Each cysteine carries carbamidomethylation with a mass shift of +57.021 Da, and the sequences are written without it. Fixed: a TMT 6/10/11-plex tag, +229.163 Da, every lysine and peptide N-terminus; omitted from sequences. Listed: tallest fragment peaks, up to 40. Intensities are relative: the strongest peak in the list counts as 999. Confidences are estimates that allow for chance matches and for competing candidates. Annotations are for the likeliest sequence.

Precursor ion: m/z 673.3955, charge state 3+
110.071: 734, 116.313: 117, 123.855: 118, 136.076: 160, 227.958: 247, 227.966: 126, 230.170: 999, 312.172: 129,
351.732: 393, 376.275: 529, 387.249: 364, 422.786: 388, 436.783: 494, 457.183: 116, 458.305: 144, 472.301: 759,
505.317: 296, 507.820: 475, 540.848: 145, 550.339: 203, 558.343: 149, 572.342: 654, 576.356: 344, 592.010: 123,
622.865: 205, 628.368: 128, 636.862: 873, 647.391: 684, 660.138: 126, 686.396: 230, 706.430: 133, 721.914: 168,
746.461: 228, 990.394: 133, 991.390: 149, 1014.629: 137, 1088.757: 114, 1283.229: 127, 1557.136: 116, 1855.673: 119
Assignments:
tag ion	230.170
b(2)++	351.732
y(1)+	376.275
b(3)++	387.249
b(4)++	436.783
b(5)++	472.301
y(2)+	505.317
b(6)++	507.820
y(3)-H2O+	558.343
b(7)++	572.342
y(3)+	576.356
b(8)++	636.862
y(4)+	647.391
b(9)++	686.396
b(10)++	721.914
y(5)+	746.461
b(6)+	1014.629
Interpretation: KDAVAAEEVAAEK
P(correct): 99%
Molecular formula: C80[13C]12H155N18[15N]3O28
Error: -0.9 ppm
Intensity explained: 65%
Cleavages seen: 11 of 12
Protein match: Anon1A4 (Df31, O16043)
Residues: 27-39
Organism: Drosophila melanogaster
Precursor neutral mass: 2017.165 Da

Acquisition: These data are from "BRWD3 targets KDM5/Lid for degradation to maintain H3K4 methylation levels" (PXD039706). Taxonomy: Drosophila melanogaster. The sample: material: embryos; time: 18-24 h after egg laying; extract: anti-HA immunoprecipitation; mixed conditions: BRWD3-HA IP and Oregon-R control IP, 3 replicates each. Cleaved with trypsin. The spectra come from Orbitrap Fusion, and fragmentation was by HCD.